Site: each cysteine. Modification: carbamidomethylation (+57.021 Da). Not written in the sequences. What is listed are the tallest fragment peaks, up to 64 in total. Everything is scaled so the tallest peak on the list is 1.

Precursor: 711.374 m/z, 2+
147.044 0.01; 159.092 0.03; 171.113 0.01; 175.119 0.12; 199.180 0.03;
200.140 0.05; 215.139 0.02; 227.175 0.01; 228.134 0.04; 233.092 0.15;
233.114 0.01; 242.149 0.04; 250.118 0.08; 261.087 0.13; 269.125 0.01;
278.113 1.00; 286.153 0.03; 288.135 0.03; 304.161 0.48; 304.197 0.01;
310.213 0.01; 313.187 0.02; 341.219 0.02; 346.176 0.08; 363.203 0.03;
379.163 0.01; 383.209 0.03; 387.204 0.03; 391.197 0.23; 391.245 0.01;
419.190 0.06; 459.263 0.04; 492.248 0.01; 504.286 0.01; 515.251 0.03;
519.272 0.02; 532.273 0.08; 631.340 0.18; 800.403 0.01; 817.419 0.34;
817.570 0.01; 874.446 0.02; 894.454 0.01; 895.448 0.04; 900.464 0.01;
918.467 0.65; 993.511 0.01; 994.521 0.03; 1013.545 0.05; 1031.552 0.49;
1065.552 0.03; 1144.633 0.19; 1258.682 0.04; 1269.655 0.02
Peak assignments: {"175.12": "y1 +R", "304.16": "y2 +E", "419.19": "y3 +D", "532.27": "y4 +L", "631.34": "y5 +V", "817.42": "y6 +W", "918.47": "y7 +T", "1031.55": "y8 +L", "1144.63": "y9 +I", "1258.68": "y10 +N", "278.11": "b2 +YN", "391.20": "b3 +I", "504.29": "b4 +L", "286.15": "y2-H2O", "515.25": "y4-NH3", "900.46": "y7-H2O", "1013.55": "y8-H2O", "261.09": "b2-NH3", "250.12": "a2", "363.20": "a3", "199.18": "internal-IL-CO", "200.14": "internal-NI-CO", "215.14": "internal-LT", "227.18": "internal-IL", "228.13": "internal-NI", "288.14": "internal-TW", "341.22": "internal-NIL", "387.20": "internal-TWV", "159.09": "immonium W"}
Interpretation: YNILTWVLDER
Estimated probability: 99%
Molecular formula: C66H100N16O19 | Monoisotopic mass: 1420.7351 Da | Matched intensity: 87% | Bond coverage: 10 of 10 | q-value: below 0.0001

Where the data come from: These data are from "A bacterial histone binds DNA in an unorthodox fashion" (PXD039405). Recorded for this sample: organism: Bdellovibrio bacteriovorus; material: cells; extract: whole cell extract; method: Q Exactive, HCD, 120 min gradient. Proteins were digested with trypsin. The peptide ions were fragmented by HCD.